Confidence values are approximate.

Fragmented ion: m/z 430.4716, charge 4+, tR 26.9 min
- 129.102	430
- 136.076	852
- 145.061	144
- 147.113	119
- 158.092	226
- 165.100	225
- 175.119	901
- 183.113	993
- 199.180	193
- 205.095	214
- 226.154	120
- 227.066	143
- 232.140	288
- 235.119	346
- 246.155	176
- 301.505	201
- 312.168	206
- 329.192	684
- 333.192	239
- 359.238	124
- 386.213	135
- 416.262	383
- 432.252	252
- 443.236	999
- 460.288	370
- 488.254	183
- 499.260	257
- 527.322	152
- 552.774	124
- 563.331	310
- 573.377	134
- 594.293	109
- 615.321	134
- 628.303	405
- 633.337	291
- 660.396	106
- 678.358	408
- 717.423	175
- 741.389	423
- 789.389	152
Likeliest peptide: NRLDEIPHETANPGR, 0.99
Modifications: none
Elemental formula: C71H115N25O25
Calculated monoisotopic mass: 1717.8496 Da
Precursor mass error: +4.5 ppm
Cleavages seen: 9 of 14
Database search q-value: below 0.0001
Measured neutral mass: 1717.857 Da
Peak annotations:
- 129.102	430 ?
- 136.076	852 ?
- 145.061	144 ?
- 147.113	119 ?
- 158.092	226 y(1)-NH3
- 165.100	225 y(3)++
- 175.119	901 y(1)
- 183.113	993 ?
- 199.180	193 ?
- 205.095	214 ?
- 226.154	120 ?
- 227.066	143 ?
- 232.140	288 y(2)
- 235.119	346 internal PH
- 246.155	176 ?
- 301.505	201 ?
- 312.168	206 y(3)-NH3
- 329.192	684 y(3)
- 333.192	239 ?
- 359.238	124 ?
- 386.213	135 ?
- 416.262	383 ?
- 432.252	252 ?
- 443.236	999 y(4)
- 460.288	370 ?
- 488.254	183 b(8)++
- 499.260	257 b(4)
- 527.322	152 ?
- 552.774	124 b(9)++
- 563.331	310 ?
- 573.377	134 ?
- 594.293	109 b(10)-H2O++
- 615.321	134 y(6)
- 628.303	405 b(5)
- 633.337	291 ?
- 660.396	106 ?
- 678.358	408 ?
- 717.423	175 ?
- 741.389	423 b(6)
- 789.389	152 ?

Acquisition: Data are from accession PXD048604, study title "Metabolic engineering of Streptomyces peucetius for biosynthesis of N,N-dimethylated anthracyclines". The sample material stems from Streptomyces peucetius subsp. caesius. Peptides were produced with trypsin as the protease. Fragmentation by HCD; spectra measured on Q Exactive HF.